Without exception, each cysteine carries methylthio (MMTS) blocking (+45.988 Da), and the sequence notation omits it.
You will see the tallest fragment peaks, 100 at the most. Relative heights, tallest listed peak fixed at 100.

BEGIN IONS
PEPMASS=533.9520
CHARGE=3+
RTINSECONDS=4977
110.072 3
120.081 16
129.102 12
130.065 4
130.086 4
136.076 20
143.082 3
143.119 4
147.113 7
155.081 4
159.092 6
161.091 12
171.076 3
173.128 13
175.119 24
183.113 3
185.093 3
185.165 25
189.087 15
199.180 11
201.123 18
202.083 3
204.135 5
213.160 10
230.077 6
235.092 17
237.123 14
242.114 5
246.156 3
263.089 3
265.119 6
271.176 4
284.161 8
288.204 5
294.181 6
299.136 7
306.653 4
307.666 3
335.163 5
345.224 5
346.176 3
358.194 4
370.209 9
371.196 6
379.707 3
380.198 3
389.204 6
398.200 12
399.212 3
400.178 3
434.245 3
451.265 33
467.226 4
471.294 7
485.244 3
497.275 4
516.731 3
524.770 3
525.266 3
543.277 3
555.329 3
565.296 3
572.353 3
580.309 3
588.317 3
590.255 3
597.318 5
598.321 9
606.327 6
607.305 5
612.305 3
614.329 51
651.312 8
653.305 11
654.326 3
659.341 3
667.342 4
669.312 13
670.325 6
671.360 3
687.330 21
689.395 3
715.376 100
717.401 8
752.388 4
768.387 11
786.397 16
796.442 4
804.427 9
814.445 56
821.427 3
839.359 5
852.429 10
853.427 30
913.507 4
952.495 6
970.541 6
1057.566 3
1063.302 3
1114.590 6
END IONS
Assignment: TSLSPGSGVVTYYLR
P(correct): 99%
Mods: none | Molecular formula: C72H114N18O23 | Calculated mass: 1598.8304 Da | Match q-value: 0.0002 | Taxon: Rattus norvegicus | Neutral mass: 1598.834 Da
Explained peaks:
* 136.076 = imm(Y)
* 155.081 = internal-PG
* 161.091 = a2
* 171.076 = b2-H2O
* 173.128 = internal-SL-CO
* 175.119 = y1
* 183.113 = internal-SL-H2O
* 185.093 = internal-SP
* 189.087 = b2
* 201.123 = internal-SL
* 202.083 = internal-GSG
* 237.123 = internal-TY-CO
* 242.114 = internal-SPG
* 265.119 = internal-TY
* 271.176 = y2-NH3
* 284.161 = b3-H2O
* 288.204 = y2
* 299.136 = internal-PGSG
* 307.666 = y4++
* 358.194 = y5++
* 371.196 = b4-H2O
* 389.204 = b4
* 399.212 = y6-NH3++
* 451.265 = y3
* 497.275 = internal-PGSGVV
* 525.266 = b6-H2O
* 543.277 = b6
* 597.318 = y11-H2O++
* 606.327 = y11++
* 612.305 = b7-H2O
* 614.329 = y4
* 687.330 = b8
* 715.376 = y5
* 768.387 = b9-H2O
* 786.397 = b9
* 796.442 = y6-H2O
* 814.445 = y6
* 913.507 = y7
* 970.541 = y8
* 1057.566 = y9
* 1114.590 = y10

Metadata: The analysed material came from Rattus norvegicus. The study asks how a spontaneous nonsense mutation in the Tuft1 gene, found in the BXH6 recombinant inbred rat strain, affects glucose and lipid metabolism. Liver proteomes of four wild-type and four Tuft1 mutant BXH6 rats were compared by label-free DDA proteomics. Experimental condition: strain: BXH6 recombinant inbred; material: liver; genotype: wild type. The sample was digested using trypsin. Instrument = Orbitrap Exploris 480; fragmentation = HCD.